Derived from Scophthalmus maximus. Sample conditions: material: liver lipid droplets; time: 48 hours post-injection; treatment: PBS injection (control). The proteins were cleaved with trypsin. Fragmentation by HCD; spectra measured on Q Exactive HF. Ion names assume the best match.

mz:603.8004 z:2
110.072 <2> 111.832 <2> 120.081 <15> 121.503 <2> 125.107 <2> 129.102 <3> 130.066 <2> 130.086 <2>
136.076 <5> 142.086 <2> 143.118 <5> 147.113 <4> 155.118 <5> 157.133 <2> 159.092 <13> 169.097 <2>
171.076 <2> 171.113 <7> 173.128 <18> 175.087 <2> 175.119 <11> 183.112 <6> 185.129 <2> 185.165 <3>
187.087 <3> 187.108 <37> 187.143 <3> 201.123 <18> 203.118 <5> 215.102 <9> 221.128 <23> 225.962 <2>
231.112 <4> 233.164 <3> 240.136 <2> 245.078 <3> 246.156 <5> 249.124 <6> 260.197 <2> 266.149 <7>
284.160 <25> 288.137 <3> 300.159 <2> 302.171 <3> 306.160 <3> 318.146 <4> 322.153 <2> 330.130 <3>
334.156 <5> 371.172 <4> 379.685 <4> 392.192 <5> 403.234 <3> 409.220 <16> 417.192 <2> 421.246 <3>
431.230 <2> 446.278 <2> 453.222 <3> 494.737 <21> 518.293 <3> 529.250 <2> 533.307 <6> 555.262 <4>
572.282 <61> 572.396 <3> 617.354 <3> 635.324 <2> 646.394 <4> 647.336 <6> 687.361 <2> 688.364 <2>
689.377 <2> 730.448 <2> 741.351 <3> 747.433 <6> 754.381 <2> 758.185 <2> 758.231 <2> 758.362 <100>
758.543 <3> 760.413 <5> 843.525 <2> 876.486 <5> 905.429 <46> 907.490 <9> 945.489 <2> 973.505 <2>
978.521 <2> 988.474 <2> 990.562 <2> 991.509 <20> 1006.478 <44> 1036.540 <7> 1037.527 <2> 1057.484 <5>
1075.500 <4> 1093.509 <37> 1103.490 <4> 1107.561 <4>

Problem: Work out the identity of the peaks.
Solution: y1 (175.119), y2 (246.156), y3 (409.220), y4 (572.282), y5 (758.362), y5²⁺ (379.685), y6 (905.429), y6²⁺ (453.222), y7 (1006.478), y8 (1093.509), b2 (201.123), b3 (302.171), b5 (635.324), y3-NH3 (392.192), y5-NH3²⁺ (371.172), y7-H2O (988.474), y7-H2O²⁺ (494.737), y8-H2O (1075.500), b2-H2O (183.112), b3-H2O (284.160), b4-H2O (431.230), a2 (173.128), int TF-CO (221.128), int TF-H2O (231.112), int TF (249.124), int FW-CO (306.160), int FW (334.156), F immonium (120.081), Y immonium (136.076), W immonium (159.092)

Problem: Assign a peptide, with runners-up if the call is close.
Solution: LSTFWYYAR
Conf.: 99%
Apparently also in the isolation window: DVDETISWIK (2+, m/z 603.30): y1 (147.113), b2 (215.102), y2 (260.197), b3 (330.130), y3 (446.278), y4 (533.307), y5 (646.394), y7 (876.486), y8 (991.509)